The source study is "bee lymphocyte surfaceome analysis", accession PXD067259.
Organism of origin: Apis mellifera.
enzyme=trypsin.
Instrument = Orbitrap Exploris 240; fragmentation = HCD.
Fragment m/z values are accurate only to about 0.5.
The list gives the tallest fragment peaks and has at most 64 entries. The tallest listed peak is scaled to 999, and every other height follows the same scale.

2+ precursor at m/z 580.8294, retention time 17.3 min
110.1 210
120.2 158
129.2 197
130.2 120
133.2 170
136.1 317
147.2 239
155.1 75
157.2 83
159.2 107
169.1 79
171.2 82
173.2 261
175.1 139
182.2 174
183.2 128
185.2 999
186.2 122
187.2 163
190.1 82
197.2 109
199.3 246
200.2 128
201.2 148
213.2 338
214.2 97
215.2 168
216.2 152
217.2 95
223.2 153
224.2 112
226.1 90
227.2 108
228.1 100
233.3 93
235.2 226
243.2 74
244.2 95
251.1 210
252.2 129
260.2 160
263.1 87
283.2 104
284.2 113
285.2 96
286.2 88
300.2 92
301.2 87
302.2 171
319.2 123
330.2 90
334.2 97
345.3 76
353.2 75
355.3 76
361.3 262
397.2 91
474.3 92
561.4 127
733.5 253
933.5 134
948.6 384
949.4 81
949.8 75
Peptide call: LVSQGDSITIK
Match confidence: secure, 99%
Calculated mass: 1159.6449 Da | Matched intensity: 34% | Cleavages seen: 8 of 10 | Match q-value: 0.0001 | Protein match: NECAP-like protein CG9132 isoform X1 (409531, A0A7M7R789) | Protein's organism: Apis mellifera | Stretches of unproven order: L1-V2, G5-D6
Peak assignments:
y1-H2O 129.2
y1 147.2
a2 185.2
b2 213.2
y2-NH3 243.2
y2 260.2
b3 300.2
y3 361.3
y4 474.3
y5 561.4
y7 733.5
y9 948.6
y9 13C 949.4